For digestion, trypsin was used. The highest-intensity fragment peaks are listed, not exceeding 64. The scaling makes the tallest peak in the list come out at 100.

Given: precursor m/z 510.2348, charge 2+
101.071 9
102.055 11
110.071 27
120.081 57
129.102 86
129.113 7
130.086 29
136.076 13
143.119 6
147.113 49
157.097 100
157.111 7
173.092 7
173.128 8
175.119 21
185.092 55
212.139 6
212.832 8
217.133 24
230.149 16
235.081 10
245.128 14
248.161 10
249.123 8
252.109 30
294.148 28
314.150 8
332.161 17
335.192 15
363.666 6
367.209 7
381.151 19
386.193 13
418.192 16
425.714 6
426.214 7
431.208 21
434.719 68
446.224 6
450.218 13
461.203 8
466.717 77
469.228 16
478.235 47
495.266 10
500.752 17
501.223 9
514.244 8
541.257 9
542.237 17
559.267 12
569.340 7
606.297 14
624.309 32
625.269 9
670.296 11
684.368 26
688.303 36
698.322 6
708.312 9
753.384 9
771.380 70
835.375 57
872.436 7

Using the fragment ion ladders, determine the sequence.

The uncharged mass of the precursor at m/z 510.2348 (2+) is 1018.455 Da.

y series, C-terminal residue first, counted from water plus a proton (19.018):
y1 147.113: +128.095 = K
y2 294.148: +147.035 = M(+15.99)
y3 431.208: +137.060 = H
y4 559.267: +128.059 = Q
y5 688.303: +129.036 = E
y6 835.375: +147.072 = F
Last y ion to whole peptide (MH+): 184.09 = a gap (could be P + S, in either order)

b ions in order from the N-terminus, measured from a proton (1.007):
b2 185.092: +184.085 = a gap (could be P + S, in either order)
b3 332.161: +147.069 = F
b4 461.203: +129.042 = E

These singly charged ions give only part of the sequence: <gap 184.085>FEQHM(+15.99)K.

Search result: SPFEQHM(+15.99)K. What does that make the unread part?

184.085: SP, 184.085 by calculation
The whole peptide comes to 1018.454 Da, against 1018.455 measured.

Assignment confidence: high
Interpreted peaks: {"157.097": "a2", "129.102": "y1-H2O", "466.717": "y7 2+", "771.380": "y6-CH4SO", "434.719": "y7-CH4SO 2+", "120.081": "Imm-F", "835.375": "y6", "185.092": "b2", "147.113": "y1", "478.235": "precursor-CH4SO 2+", "688.303": "y5", "624.309": "y5-CH4SO", "130.086": "y1-NH3", "294.148": "y2", "110.071": "Imm-H", "217.133": "internal-PF-CO", "431.208": "y3", "542.237": "y4-NH3", "332.161": "b3", "418.192": "y6 2+", "230.149": "y2-CH4SO", "245.128": "internal-PF", "386.193": "y6-CH4SO 2+", "559.267": "y4", "102.055": "Imm-E", "670.296": "y5-H2O", "495.266": "y4-CH4SO", "541.257": "y4-H2O", "101.071": "Imm-Q", "708.312": "b6-H2O", "501.223": "precursor-H2O 2+", "461.203": "b4", "314.150": "b3-H2O", "367.209": "y3-CH4SO", "363.666": "b6 2+"}